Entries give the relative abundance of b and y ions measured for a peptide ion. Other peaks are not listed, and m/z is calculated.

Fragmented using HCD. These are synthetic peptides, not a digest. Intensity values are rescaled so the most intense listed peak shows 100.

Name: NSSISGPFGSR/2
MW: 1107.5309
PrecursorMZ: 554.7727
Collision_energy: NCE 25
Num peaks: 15
175.1190 2 y1
202.0822 42 b2
289.1143 12 b3
319.1725 5 y3
354.1772 1 y7^2
402.1983 5 b4
410.7192 3 y8^2
489.2303 5 b5
497.7513 3 y10^2
563.2936 17 y5
620.3151 39 y6
707.3471 100 y7
820.4312 26 y8
907.4632 33 y9
994.4952 2 y10

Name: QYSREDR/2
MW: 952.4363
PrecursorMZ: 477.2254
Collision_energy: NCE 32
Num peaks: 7
175.1190 100 y1
290.1459 51 y2
419.1885 7 y3
535.2623 8 b4
662.3217 14 y5
664.3049 25 b5
779.3318 58 b6

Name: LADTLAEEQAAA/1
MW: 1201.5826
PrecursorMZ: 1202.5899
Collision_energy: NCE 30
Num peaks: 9
185.1284 19 b2
300.1554 25 b3
401.2031 100 b4
514.2871 66 b5
585.3243 56 b6
714.3668 50 b7
843.4094 52 b8
971.4680 32 b9
1042.5051 46 b10

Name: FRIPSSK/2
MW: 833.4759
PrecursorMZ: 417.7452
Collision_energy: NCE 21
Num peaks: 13
147.1128 85 y1
234.1448 46 y2
257.6605 2 b4^2
301.1765 3 b5^2
304.1768 33 b2
321.1768 9 y3
344.2110 4 y6^2
344.6925 3 b6^2
514.3137 6 b4
531.3137 22 y5
601.3456 56 b5
687.4148 2 y6
688.3777 100 b6

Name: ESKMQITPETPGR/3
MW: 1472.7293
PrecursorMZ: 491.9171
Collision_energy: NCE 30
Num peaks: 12
175.1190 3 y1
328.6718 28 y6^2
329.1932 9 y3
379.1956 3 y7^2
409.7075 1 b7^2
430.2408 21 y4
559.2834 13 y5
604.2759 9 b5
656.3362 100 y6
717.3600 7 b6
757.3839 8 y7
818.4077 2 b7

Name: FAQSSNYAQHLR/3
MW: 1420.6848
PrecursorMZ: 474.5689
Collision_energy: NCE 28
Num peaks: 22
175.1190 23 y1
213.1346 3 y3^2
219.1128 54 b2
277.1639 2 y4^2
288.2030 23 y2
312.6824 9 y5^2
347.1714 11 b3
394.2141 18 y6^2
425.2619 46 y3
434.2034 6 b4
451.2356 22 y7^2
494.7516 31 y8^2
538.2676 100 y9^2
553.3205 51 y4
602.2969 43 y10^2
624.3576 72 y5
637.8154 51 y11^2
787.4210 28 y6
798.3417 3 b7
901.4639 15 y7
988.4959 20 y8
1075.5280 25 y9

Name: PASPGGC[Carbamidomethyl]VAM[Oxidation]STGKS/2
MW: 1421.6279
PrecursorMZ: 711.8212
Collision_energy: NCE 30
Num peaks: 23
169.0972 54 b2
234.1448 6 y2
256.1292 87 b3
291.1663 11 y3
353.1819 2 b4
392.2140 6 y4
410.2034 2 b5
479.2460 12 y5
584.2603 100 y12^2
626.2814 8 y6
627.2555 4 b7
627.7763 56 y13^2
697.3185 14 y7
726.3239 5 b8
796.3869 8 y8
797.3610 6 b9
944.3964 5 b10
956.4176 5 y9
1013.4390 9 y10
1070.4604 18 y11
1167.5133 63 y12
1254.5453 18 y13
1325.5824 7 y14

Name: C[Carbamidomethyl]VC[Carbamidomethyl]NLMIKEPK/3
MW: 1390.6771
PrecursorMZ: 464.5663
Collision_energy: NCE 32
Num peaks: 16
147.1128 43 y1
244.1656 100 y2
251.1552 4 y4^2
260.1064 20 b2
373.2082 12 y3
420.1370 12 b3
501.3031 24 y4
534.1799 19 b4
566.7963 38 y9^2
614.3872 35 y5
616.3305 8 y10^2
647.2640 18 b5
745.4277 27 y6
778.3044 2 b6
858.5117 11 y7
972.5547 6 y8

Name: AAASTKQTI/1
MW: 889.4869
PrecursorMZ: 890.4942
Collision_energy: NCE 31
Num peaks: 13
132.1019 5 y1
143.0815 9 b2
214.1186 24 b3
301.1506 14 b4
361.2082 9 y3
402.1983 20 b5
489.3031 40 y4
530.2933 28 b6
590.3508 18 y5
658.3519 100 b7
677.3828 13 y6
748.4199 7 y7
759.3995 41 b8

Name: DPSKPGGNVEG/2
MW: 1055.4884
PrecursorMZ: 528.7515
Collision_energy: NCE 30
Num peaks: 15
205.0819 29 y2
213.0870 28 b2
300.1190 22 b3
304.1503 7 y3
377.1799 33 b8^2
426.7141 37 b9^2
428.2140 24 b4
471.2380 20 y10^2
491.2354 23 b10^2
629.2889 44 y7
639.3097 6 b7
753.3526 100 b8
757.3839 12 y8
844.4159 24 y9
852.4210 74 b9